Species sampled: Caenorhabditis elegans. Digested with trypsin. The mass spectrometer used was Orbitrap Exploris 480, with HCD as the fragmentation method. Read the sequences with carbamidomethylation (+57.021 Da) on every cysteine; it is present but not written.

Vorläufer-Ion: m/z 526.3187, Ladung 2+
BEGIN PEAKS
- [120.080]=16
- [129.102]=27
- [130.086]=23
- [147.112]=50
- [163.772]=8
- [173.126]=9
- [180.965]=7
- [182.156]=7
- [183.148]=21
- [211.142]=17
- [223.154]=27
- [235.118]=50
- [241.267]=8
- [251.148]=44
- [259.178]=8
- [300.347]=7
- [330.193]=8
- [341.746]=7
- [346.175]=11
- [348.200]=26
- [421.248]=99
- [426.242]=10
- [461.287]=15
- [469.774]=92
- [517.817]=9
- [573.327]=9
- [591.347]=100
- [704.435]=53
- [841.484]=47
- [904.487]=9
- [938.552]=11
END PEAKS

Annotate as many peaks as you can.
147.11 [y1], 591.35 [y5], 704.44 [y6], 841.48 [y7], 421.25 [y7^2], 938.55 [y8], 469.77 [y8^2], 211.14 [b2], 348.20 [b3], 461.29 [b4], 129.10 [y1-H2O], 130.09 [y1-NH3], 330.19 [b3-H2O], 183.15 [a2], 223.15 [internal HL-CO], 235.12 [internal PH], 251.15 [internal HL], 346.18 [internal PFT], 120.08 [F immonium]

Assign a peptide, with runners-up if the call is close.
LPHLPFTVK
Probability: 99%
Not ruled out: n/a